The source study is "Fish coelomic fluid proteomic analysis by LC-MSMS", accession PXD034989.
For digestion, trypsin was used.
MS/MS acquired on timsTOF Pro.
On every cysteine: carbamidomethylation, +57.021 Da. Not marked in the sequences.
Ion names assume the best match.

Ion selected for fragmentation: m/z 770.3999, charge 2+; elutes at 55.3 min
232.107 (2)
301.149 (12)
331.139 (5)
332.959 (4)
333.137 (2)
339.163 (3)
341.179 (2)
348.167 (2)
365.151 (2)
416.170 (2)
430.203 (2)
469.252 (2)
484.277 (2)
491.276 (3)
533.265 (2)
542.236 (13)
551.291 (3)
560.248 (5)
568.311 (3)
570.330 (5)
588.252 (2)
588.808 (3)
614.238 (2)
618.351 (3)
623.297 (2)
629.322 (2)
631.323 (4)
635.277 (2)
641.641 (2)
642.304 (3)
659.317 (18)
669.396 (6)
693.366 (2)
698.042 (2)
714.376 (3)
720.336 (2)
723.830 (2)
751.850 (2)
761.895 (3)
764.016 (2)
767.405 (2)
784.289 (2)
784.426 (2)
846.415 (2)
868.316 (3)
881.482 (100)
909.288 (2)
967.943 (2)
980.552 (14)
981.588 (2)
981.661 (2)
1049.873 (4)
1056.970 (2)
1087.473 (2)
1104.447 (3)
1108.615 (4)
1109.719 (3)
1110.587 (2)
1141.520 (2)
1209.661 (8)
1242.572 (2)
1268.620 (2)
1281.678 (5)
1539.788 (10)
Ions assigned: 570.330 = y5, 669.396 = y6, 784.426 = y7, 881.482 = y8, 980.552 = y9, 1108.615 = y10, 1209.661 = y11, 331.139 = b3, 560.248 = b5, 659.317 = b6, 1268.620 = b12, 767.405 = y7-NH3, 542.236 = b5-H2O, 642.304 = b6-NH3, 232.107 = a2, 631.323 = a6, 761.895 = parent-NH3++, 1539.788 = parent, 301.149 = internal ATQ
Suggested sequence: CVATQVPDVNALPR
Assignment confidence: tentative
Alternative assignments: CVATQVPDVNAIPR (tentative)